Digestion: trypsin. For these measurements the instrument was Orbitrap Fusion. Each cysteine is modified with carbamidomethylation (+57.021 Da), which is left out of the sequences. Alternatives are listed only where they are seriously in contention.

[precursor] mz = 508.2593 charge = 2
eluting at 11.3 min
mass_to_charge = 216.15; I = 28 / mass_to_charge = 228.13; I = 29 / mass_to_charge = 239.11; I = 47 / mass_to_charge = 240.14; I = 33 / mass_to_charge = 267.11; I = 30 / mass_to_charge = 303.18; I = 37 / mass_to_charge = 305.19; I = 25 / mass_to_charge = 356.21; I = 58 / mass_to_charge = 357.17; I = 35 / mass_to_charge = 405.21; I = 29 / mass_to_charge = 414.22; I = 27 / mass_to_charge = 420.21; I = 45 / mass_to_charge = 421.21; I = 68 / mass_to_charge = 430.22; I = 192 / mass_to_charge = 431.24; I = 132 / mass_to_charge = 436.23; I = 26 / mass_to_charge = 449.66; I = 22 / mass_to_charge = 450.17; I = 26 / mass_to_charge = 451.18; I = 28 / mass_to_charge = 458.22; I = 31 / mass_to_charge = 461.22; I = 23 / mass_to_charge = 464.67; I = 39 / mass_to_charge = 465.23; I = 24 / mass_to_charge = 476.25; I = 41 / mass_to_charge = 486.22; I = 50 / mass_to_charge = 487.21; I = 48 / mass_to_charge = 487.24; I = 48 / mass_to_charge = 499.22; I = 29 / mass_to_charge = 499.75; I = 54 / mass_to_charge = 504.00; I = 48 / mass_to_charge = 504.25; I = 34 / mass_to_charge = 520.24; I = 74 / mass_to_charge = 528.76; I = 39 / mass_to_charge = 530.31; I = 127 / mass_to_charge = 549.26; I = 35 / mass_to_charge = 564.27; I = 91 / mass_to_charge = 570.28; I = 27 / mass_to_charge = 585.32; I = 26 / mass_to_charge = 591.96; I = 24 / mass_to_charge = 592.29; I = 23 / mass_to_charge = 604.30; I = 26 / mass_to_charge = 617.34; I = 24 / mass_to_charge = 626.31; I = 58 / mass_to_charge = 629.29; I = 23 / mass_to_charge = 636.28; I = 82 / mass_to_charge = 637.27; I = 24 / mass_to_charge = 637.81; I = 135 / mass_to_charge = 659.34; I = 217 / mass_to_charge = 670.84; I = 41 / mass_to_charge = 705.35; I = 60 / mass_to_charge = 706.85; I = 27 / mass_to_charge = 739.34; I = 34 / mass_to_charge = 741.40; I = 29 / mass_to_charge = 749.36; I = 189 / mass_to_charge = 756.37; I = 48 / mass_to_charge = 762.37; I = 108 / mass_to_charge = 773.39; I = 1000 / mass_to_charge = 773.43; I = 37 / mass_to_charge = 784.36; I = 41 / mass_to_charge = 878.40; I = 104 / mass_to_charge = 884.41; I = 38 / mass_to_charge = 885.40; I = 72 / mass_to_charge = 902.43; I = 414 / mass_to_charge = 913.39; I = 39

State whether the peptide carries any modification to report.
None.

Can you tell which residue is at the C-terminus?
That is arginine (R).

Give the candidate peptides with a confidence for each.
IENEVQQR (almost certain)

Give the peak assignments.
int(VQ) (228.13), y2+ (303.18), b3+ (357.17), y3+ (431.24), b4+ (486.22), precursor-NH3++ (499.75), y4+ (530.31), y5+ (659.34), y6-NH3+ (756.37), y6+ (773.39), y7-H2O+ (884.41), y7-NH3+ (885.40), y7+ (902.43)

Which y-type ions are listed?
y2, y3, y4, y5, y6 and y7.

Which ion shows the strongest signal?
The peak at m/z 773.39 is y6+: the last 6 residues (NEVQQR), charge 1+.

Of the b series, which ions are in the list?
b3 and b4.